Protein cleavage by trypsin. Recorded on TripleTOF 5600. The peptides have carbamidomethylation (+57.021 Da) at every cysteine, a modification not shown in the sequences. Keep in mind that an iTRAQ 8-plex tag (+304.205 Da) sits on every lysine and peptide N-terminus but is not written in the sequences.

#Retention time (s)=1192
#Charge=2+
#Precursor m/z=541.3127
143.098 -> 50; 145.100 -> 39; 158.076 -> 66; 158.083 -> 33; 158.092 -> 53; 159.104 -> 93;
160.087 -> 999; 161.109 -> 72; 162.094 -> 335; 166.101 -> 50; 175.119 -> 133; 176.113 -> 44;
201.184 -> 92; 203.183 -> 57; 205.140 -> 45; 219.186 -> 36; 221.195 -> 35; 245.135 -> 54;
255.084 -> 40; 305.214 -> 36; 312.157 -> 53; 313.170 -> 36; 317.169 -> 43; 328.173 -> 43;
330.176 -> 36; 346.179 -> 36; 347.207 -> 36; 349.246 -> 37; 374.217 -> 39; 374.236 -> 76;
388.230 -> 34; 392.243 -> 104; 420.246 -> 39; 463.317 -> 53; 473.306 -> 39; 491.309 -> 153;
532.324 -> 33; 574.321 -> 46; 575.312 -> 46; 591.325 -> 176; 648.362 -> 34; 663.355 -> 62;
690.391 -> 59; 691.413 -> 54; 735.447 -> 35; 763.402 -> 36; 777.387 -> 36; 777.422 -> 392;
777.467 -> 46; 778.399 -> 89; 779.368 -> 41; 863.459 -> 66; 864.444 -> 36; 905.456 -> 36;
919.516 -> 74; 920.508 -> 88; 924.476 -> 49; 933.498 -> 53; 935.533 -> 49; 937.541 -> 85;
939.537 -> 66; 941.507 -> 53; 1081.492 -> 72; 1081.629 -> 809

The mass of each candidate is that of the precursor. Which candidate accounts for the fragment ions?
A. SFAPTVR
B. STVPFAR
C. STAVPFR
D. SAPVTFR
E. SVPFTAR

Candidate E.

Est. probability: 95%
Explained peaks:
y1-NH3: 158.092
y1: 175.119
whole tag: 305.214
y3-NH3: 330.176
y3: 347.207
b1: 392.243
a2: 463.317
b2-H2O: 473.306
b2: 491.309
y5: 591.325
y6: 690.391
parent: 1081.629